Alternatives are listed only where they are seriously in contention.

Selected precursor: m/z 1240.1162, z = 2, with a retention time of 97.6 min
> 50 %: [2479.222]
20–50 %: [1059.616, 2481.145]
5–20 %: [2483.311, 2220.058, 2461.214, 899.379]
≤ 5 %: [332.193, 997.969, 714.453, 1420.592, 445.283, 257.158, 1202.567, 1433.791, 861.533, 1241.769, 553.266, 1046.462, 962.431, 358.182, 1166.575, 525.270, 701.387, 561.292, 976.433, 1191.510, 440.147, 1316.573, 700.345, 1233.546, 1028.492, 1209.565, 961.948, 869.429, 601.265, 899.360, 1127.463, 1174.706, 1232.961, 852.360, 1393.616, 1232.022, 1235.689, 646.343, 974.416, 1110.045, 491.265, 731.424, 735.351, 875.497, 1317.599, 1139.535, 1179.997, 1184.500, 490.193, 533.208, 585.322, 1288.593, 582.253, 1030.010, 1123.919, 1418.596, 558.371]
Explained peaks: 332.19 y3 | 445.28 y4 | 558.37 y5 | 714.45 y7 | 861.53 y8 | 1059.62 y10 | 1433.79 y13 | 1028.49 y19^2 | 1110.05 y20^2 | 1166.58 y21^2 | 553.27 b4 | 899.38 b8 | 1046.46 b9 | 1420.59 b12 | 525.27 a4 | 2479.22 parent
Ranking:
- FIYEGSSDFSC[Propionamide]LPTFGVIIGQK [99%]
Theoretical neutral mass: 2478.2141 Da
Mass error: +1.5 ppm
Intensity explained: 52%
Cleavages seen: 12 of 21
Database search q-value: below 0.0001

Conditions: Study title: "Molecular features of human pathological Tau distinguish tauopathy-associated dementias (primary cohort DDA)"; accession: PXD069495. Species sampled: Homo sapiens. Conditions of this sample: material: cerebral cortex; clinical group: Alzheimer disease; extract: sarkosyl-insoluble fraction. Protein cleavage by trypsin. Instrument used: timsTOF Pro.